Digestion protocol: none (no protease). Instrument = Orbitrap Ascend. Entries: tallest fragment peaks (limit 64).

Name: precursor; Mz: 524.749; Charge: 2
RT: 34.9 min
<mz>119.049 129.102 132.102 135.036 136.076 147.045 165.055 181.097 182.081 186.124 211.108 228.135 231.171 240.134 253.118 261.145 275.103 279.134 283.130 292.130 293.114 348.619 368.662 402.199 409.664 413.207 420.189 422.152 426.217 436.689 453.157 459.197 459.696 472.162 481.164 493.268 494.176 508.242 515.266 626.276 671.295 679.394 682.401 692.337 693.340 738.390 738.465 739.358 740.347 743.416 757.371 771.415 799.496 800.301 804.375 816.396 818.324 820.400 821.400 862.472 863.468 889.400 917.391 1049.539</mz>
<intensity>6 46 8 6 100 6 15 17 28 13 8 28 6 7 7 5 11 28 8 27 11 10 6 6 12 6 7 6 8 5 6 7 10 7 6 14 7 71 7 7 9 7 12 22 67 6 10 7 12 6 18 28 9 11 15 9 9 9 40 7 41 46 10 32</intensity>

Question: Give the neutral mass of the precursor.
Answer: That works out to 1047.483 Da: (m/z − 1.00728) × 2.

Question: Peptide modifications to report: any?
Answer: Yes, namely oxidation on M6.

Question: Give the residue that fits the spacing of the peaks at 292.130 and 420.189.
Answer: The residue matching the gap of 128.059 is glutamine (Q), residue mass 128.059.

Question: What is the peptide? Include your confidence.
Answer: YQQNHM(ox)VL
Probability correct: 0.99
Also possible: nothing close

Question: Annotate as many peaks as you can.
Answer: 132.102 (y(1)), 136.076 (imm(Y)), 231.171 (y(2)), 275.103 (b(2)-NH3), 292.130 (b(2)), 409.664 (b(6)++), 420.189 (b(3)), 459.197 (b(7)++), 515.266 (y(4)), 671.295 (b(5)), 740.347 (y(6)-NH3), 757.371 (y(6)), 818.324 (b(6)), 889.400 (a(7)), 917.391 (b(7))

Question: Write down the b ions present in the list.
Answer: b2, b3, b5, b6 and b7.

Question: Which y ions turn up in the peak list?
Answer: y1, y2, y4 and y6.

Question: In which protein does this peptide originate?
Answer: Zinc finger protein Aiolos (IKZF3, Q9UKT9), residues 401 to 408.

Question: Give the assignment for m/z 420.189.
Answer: m/z 420.189 is assigned as b(3), that is, the first 3 residues (YQQ), charge 1+.